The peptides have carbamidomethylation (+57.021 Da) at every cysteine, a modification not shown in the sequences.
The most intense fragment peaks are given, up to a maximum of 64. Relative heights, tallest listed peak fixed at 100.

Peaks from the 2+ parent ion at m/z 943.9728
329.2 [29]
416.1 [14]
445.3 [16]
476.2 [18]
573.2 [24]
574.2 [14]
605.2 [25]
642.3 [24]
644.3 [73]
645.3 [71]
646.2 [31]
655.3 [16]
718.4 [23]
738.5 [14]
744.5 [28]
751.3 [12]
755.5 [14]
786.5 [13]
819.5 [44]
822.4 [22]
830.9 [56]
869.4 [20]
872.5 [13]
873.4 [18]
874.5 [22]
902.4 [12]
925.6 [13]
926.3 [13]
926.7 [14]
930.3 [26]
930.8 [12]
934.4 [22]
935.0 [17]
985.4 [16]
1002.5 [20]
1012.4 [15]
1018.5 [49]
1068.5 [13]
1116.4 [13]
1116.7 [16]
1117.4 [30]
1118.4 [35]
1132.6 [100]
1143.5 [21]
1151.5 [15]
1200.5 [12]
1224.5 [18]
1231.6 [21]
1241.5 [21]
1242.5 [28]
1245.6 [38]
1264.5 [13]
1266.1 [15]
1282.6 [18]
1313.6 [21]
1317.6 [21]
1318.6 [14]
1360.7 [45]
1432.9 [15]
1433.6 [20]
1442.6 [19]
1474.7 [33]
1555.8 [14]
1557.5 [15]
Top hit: ILWNDINAQTLEEEAK - firm
Formula: C83H131N21O29 | Explained intensity: 38% | Bonds covered: 10 of 15 | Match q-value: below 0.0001 | Protein match: IPT/TIG domain-containing protein (AB1Y20_017818, A0AB34JN64) | Protein positions: 1086-1101 | Order not shown by the fragments: A8-Q9, E13-K16
Annotated peaks:
329.2  y3-H2O+
476.2  y4+
605.2  y5+
642.3  b5+
718.4  y6+
755.5  b6+
819.5  y7+
830.9  y14++
869.4  b7+
935.0  precursor-H2O++
1018.5  y9+
1068.5  b9+
1132.6  y10+
1151.5  b10-H2O+
1245.6  y11+
1282.6  b11+
1360.7  y12+
1474.7  y13+

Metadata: The sample analysed here came from Prymnesium parvum. Sample conditions: strain: 12B1; material: lyophilized cell pellet; extract: tryptic peptides (urea/SDS lysate). The protease here was trypsin. Data were collected with CID fragmentation on Orbitrap Fusion. Fragment m/z values are accurate only to about 0.5.